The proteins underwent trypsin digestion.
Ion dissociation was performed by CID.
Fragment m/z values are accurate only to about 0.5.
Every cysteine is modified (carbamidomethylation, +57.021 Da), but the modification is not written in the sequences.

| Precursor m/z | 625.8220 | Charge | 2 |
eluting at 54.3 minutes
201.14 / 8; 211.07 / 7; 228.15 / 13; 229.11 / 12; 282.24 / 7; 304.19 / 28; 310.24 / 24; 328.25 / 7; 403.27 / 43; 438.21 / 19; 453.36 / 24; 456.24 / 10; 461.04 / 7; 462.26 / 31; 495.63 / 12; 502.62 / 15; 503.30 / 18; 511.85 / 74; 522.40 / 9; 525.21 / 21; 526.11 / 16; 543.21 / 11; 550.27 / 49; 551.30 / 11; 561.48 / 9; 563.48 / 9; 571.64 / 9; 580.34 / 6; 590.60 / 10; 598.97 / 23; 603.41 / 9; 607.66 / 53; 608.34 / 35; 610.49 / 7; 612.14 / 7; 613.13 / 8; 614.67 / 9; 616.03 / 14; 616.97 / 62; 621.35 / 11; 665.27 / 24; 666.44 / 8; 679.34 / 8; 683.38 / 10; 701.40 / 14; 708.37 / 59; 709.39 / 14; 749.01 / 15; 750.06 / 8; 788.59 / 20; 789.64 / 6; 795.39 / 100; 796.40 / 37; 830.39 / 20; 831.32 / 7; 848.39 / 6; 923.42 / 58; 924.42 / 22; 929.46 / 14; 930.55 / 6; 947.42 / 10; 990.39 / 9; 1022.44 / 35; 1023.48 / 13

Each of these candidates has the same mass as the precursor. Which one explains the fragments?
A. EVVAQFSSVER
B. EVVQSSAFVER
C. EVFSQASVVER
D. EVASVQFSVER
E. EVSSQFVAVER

B, namely EVVQSSAFVER. Series b and y, matched ions: 11 for A, 18 for B, 12 for C, 9 for D and 8 for E.

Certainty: 0.99
Fragment annotation: {"y(7)": 795.39, "y(9)++": 511.85, "p-H2O++": 616.97, "y(6)": 708.37, "y(8)": 923.42, "y(4)": 550.27, "y(3)": 403.27, "y(7) 13C": 796.40, "y(9)": 1022.44, "y(8)++": 462.26, "y(2)": 304.19, "b(3)-H2O": 310.24, "y(8) 13C": 924.42, "b(5)-H2O": 525.21, "b(8)-H2O": 830.39, "b(4)-H2O": 438.21, "y(6) 13C": 709.39, "b(7)": 701.40, "b(9)-H2O": 929.46, "y(9) 13C": 1023.48, "b(2)": 229.11, "b(5)": 543.21, "y(4) 13C": 551.30, "y(5)": 621.35, "b(9)": 947.42, "b(7)-H2O": 683.38, "b(4)": 456.24, "y(10)++": 561.48, "a(2)": 201.14, "b(2)-H2O": 211.07, "b(3)": 328.25, "b(8)": 848.39}